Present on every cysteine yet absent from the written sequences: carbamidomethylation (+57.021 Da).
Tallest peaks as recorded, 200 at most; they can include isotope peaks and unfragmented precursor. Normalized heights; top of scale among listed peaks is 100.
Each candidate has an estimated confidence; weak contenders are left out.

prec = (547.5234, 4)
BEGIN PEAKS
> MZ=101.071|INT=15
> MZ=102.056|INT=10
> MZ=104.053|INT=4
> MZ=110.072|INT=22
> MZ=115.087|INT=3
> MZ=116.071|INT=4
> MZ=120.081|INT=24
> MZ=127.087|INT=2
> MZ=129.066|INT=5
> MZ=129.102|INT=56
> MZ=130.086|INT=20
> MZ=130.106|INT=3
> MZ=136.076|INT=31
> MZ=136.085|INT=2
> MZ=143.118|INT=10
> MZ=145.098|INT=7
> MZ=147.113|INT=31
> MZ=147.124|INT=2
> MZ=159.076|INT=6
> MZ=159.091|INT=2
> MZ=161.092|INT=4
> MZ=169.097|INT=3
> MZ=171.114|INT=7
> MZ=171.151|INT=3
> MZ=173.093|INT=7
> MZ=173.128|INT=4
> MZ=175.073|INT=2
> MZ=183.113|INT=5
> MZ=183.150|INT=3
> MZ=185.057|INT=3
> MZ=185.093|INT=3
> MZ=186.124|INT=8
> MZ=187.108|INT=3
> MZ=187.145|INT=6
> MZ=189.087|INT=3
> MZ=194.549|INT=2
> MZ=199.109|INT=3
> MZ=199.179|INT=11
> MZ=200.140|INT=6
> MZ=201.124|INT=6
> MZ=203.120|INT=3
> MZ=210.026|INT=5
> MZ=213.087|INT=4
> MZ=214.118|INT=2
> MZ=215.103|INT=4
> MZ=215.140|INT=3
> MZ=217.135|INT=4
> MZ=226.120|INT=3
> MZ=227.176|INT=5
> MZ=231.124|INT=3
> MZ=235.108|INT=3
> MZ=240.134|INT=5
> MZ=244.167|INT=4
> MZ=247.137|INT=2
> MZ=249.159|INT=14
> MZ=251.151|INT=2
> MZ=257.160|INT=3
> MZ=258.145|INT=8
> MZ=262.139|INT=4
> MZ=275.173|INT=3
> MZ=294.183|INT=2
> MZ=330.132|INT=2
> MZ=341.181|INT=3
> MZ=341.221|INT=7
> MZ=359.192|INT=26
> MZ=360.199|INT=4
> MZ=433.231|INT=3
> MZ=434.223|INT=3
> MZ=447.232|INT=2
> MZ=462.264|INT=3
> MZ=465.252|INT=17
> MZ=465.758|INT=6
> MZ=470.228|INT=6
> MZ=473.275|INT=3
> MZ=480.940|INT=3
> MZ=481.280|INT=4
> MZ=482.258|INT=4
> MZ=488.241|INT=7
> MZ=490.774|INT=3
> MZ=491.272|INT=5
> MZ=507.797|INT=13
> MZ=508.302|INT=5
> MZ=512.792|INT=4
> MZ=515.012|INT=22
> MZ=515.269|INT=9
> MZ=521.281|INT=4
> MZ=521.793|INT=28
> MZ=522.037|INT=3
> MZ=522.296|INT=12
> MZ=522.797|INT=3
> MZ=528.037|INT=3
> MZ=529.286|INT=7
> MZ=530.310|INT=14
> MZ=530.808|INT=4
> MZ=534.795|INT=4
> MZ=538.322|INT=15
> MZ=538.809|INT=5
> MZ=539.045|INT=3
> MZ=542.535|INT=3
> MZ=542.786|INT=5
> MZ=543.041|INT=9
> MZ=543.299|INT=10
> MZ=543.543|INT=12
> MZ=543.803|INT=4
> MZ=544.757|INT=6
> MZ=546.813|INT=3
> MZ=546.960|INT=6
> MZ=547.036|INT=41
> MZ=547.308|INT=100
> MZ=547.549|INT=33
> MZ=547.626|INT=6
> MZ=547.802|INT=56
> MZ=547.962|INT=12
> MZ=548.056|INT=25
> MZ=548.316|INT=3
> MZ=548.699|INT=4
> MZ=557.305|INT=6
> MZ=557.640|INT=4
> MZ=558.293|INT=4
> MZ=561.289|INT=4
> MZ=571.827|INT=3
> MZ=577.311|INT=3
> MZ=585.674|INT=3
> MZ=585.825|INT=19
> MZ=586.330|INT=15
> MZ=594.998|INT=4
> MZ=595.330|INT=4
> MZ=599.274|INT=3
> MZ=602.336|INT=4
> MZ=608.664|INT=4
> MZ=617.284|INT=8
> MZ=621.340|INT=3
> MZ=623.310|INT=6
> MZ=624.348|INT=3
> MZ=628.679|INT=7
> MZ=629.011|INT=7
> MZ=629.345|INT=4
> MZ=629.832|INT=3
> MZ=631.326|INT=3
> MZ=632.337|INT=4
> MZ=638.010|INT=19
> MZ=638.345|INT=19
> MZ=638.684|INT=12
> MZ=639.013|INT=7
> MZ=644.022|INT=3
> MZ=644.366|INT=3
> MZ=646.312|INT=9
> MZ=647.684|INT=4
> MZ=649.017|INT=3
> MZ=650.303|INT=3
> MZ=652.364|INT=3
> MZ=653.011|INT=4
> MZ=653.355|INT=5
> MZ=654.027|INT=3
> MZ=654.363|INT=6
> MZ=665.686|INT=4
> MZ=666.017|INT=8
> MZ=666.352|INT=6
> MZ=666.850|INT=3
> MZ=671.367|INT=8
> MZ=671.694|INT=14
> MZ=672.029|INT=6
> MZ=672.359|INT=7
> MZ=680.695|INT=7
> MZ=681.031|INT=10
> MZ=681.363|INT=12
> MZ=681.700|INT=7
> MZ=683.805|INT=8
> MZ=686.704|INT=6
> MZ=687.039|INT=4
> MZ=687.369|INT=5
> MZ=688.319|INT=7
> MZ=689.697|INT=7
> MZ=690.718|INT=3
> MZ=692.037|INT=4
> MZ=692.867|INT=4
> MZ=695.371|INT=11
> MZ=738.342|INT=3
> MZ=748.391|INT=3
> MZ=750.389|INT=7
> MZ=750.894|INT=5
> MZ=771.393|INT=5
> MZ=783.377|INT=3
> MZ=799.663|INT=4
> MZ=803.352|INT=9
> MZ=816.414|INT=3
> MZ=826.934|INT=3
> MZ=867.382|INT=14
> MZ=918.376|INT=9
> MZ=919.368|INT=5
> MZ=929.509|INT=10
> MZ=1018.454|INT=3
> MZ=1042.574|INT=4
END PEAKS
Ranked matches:
1. KNRCLSIGIQVDDAEEPDK, probability 99%
Mods: only the fixed ones; Chemical formula: C90H151N27O34S; Monoisotopic mass: 2186.0637 Da; Mass error: +0.3 ppm; Bond coverage: 11 of 18; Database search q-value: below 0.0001; From protein: Disks large-associated protein 1 (DLGAP1, O14490); Residues: 646-664; Neutral mass: 2186.064 Da; Order not shown by the fragments: K1-G8
Peak labels: 147.113 y(1) +K; 262.139 y(2) +D; 359.192 y(3) +P; 488.241 y(4) +E; 617.284 y(5) +E; 688.319 y(6) +A; 803.352 y(7) +D; 918.376 y(8) +D; 929.509 b(8); 465.252 b(8)^2; 1042.574 b(9) +I; 521.793 b(9)^2; 585.825 b(10)^2 +Q; 692.867 b(12)^2 +VD; 750.389 b(13)^2 +D; 129.102 y(1)-H2O; 130.086 y(1)-NH3; 341.181 y(3)-H2O; 470.228 y(4)-H2O; 599.274 y(5)-H2O; 226.120 b(2)-NH3; 654.363 b(5)-H2O; 512.792 b(9)-H2O^2; 577.311 b(10)-NH3^2; 240.134 int(SIG-H2O); 258.145 int(SIG); 330.132 int(VDD); 341.221 int(IQV); 101.071 immonium Q; 102.056 immonium E; 130.106 y(1)-H2O+i; 360.199 y(3)+i; 465.758 b(8)^2+i; 522.296 b(9)^2+i; 522.797 b(9)^2+2i; 586.330 b(10)^2+i; 750.894 b(13)^2+i

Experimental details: Derived from Homo sapiens. Conditions of this sample: material: brain; extract: sarkosyl-insoluble fraction; clinical group: Parkinson's disease; method: label-free LC-MS/MS, Q Exactive Plus. Digest: trypsin. The fragments were produced by HCD.